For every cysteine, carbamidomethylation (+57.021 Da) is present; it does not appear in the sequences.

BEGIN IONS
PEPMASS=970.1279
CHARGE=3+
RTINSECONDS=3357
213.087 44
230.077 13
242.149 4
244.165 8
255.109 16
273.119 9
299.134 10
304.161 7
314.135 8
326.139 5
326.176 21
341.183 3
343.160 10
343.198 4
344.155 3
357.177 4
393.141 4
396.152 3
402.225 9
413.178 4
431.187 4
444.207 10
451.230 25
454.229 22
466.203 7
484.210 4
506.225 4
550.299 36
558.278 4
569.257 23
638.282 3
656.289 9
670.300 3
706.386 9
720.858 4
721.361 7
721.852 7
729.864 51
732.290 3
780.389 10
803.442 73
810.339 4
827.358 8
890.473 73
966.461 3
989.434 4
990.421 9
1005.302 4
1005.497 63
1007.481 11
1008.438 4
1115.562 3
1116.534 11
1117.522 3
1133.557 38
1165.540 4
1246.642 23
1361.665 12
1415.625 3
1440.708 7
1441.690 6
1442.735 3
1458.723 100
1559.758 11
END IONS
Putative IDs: {"ANSASAN[Deamidated]DLYNNLTPDLQDSPGVVFER": 0.70, "ANSASANDLYNNLTPDLQDSPGVVFER with an M+1 precursor": 0.10, "ANSASANDLYNN[Deamidated]LTPDLQDSPGVVFER": 0.10, "ANSASANDLYN[Deamidated]NLTPDLQDSPGVVFER": 0.05}
Species: Caulobacter vibrioides; Observed mass: 2907.362 Da
Explained peaks for the leading candidate:
y2	304.161
y3	451.230
y4	550.299
y6	706.386
y7	803.442
y7^2	402.225
y8	890.473
y9	1005.497
y10	1133.557
y11	1246.642
y12	1361.665
y13	1458.723
y13^2	729.864
y14	1559.758
y14^2	780.389
b3	273.119
b4	344.155
b5	431.187
b10	1008.438
y10-NH3	1116.534
y10-H2O^2	558.278
y13-H2O	1440.708
y13-NH3	1441.690
y13-H2O^2	720.858
b3-H2O	255.109
b5-H2O	413.178
b6-H2O	484.210
b9-H2O	827.358
b10-H2O	990.421
int PD	213.087
int LQ	242.149
int TPD	314.135
int SPGV	341.183
int DLQ	357.177
int LQDS	444.207
int PDLQ	454.229
int DLYN	506.225
int PDLQD	569.257
int PDLQDS	656.289
y13-H2O^2 13C	721.361

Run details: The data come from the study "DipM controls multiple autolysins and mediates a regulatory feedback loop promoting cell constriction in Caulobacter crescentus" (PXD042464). Derived from Caulobacter vibrioides. The sample: strain: NA1000 derivative; material: cells; extract: anti-FLAG co-immunoprecipitation after formaldehyde crosslinking. Protease for the digest: trypsin. The measurements used Q Exactive Plus as the mass spectrometer and HCD for fragmentation.